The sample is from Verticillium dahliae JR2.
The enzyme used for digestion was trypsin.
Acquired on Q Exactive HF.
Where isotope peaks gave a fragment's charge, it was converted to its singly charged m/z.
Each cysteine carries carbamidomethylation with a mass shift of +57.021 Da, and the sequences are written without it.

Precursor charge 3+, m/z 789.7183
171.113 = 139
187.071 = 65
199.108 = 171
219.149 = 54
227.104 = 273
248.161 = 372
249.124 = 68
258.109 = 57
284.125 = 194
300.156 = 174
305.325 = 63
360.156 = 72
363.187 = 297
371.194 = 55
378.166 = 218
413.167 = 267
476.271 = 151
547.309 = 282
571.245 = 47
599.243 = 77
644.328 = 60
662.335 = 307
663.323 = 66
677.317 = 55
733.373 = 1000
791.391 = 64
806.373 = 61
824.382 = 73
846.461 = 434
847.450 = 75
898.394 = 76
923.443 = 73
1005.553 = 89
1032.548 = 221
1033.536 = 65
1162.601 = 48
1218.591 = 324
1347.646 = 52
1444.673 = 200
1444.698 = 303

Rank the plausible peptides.
GLEFTEFVPEGEWLADAIDTK - high

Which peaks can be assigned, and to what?
- y2, 248.16
- y3, 363.19
- y4, 476.27
- y5, 547.31
- y6, 662.34
- y7, 733.37
- y8, 846.46
- y9, 1032.55
- y11, 1218.59
- y12, 1347.65
- y13, 1444.70
- b2, 171.11
- b3, 300.16
- b6, 677.32
- b7, 824.38
- b8, 923.44
- y6-18, 644.33
- b7-18, 806.37
- internal EG, 187.07
- internal PE-28, 199.11
- internal PE, 227.10
- internal FT, 249.12
- internal ADA, 258.11
- internal PEG, 284.13
- internal EFT-18, 360.16
- internal LADA, 371.19
- internal EFT, 378.17
- internal PEGE, 413.17
- internal PEGEW, 599.24

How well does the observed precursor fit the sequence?
By calculation the m/z is 789.7179, which means an error of +0.5 ppm.